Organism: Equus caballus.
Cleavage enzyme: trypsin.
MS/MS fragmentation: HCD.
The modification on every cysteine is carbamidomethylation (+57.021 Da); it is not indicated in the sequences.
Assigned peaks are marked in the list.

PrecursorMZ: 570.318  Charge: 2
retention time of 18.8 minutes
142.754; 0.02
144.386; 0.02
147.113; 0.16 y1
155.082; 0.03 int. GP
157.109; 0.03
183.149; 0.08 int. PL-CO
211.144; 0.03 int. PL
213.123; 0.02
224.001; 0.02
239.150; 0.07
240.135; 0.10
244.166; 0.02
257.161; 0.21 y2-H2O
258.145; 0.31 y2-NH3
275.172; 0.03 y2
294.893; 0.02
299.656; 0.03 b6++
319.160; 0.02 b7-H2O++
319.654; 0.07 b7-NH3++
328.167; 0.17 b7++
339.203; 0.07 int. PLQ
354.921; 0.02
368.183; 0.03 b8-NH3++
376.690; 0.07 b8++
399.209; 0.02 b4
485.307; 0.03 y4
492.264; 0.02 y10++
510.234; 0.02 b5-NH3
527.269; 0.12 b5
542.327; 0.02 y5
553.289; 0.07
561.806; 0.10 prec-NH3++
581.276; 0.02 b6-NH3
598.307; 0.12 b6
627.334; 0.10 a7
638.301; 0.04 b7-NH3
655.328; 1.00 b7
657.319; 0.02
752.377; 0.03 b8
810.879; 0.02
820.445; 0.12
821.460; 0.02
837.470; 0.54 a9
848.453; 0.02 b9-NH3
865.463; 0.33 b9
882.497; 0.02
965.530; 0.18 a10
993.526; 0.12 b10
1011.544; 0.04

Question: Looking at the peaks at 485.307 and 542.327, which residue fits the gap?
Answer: With a residue mass of 57.021, glycine (G) matches the gap of 57.020.

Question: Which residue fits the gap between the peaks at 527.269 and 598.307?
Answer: The distance between the peaks is 71.038, which fits the residue mass of alanine (A), 71.037.

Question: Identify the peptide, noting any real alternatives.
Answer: RQGGQAGPLQK
Probability: 99%

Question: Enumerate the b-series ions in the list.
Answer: b4, b5, b6, b7, b8, b9 and b10.